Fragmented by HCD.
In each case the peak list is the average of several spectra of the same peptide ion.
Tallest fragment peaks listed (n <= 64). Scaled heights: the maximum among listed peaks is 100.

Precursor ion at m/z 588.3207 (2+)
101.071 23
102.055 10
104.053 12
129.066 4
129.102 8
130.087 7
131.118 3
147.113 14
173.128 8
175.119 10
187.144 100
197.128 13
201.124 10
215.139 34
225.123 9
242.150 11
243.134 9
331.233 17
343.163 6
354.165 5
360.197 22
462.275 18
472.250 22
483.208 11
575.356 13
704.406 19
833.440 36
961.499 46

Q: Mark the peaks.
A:
| m/z | ion |
|---|---|
| 101.071 | Q immonium |
| 102.055 | E immonium |
| 104.053 | M immonium |
| 129.102 | y1-H2O |
| 130.087 | y1-NH3 |
| 147.113 | y1 |
| 187.144 | a2 |
| 197.128 | b2-H2O |
| 215.139 | b2 |
| 225.123 | internal EL-H2O |
| 242.150 | internal LQ |
| 243.134 | internal EL |
| 331.233 | y3 |
| 462.275 | y4 |
| 472.250 | b4 |
| 575.356 | y5 |
| 704.406 | y6 |
| 833.440 | y7 |
| 961.499 | y8 |

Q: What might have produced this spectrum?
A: TLQEELMALK 99%

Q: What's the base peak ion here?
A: m/z 187.144 is assigned as a2, that is, the first 2 residues (TL), charge 1+, minus CO.